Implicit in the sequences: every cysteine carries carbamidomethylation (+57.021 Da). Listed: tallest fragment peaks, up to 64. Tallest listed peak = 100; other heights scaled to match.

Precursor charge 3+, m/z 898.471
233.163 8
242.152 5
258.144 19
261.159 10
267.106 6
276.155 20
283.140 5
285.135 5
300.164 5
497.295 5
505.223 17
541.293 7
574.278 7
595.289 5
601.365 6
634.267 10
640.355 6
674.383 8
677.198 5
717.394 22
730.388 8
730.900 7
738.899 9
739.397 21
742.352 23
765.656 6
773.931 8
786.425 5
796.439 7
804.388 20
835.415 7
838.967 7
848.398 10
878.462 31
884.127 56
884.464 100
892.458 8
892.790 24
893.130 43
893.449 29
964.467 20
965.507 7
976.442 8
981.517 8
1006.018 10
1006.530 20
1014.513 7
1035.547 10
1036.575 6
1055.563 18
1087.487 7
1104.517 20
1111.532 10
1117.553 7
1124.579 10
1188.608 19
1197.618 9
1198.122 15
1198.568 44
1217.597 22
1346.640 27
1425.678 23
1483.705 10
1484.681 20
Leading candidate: (carb)-KQFHVLLSTIHELQQTLENDEK (confident, 99%)
Chemical formula: C118H189N33O39
Backbone bonds with an ion: 13 of 21
Taxon: Homo sapiens
What each peak is:
| m/z | ion |
|---|---|
| 276.155 | y2 |
| 505.223 | y4 |
| 634.267 | y5 |
| 848.398 | y7 |
| 976.442 | y8 |
| 1104.517 | y9 |
| 1217.597 | y10 |
| 1346.640 | y11 |
| 1483.705 | y12 |
| 742.352 | y12++ |
| 1006.018 | y17++ |
| 1055.563 | y18++ |
| 1197.618 | y20++ |
| 300.164 | b2 |
| 796.439 | b6 |
| 674.383 | b11++ |
| 738.899 | b12++ |
| 258.144 | y2-H2O |
| 1087.487 | y9-NH3 |
| 1188.608 | y20-H2O++ |
| 283.140 | b2-NH3 |
| 730.388 | b12-NH3++ |
| 786.425 | b13-H2O++ |
| 965.507 | b16-NH3++ |
| 892.458 | p-H2O+++ |
| 892.790 | p-NH3+++ |
| 893.130 | p-NH3+++ isotope |
| 1198.122 | y20++ isotope |

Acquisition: The specimen is from Homo sapiens. Nuclear extracts pulled down with allele-specific DNA baits, dimethyl labelled or label-free, digested; nanoLC-MS/MS on Q Exactive. Nuclear proteome by FASP and strong anion exchange fractionation, 4 h gradient. Experimental condition: strain: LoVo. Proteins were subjected to digestion with trypsin. How were the ions fragmented? By HCD.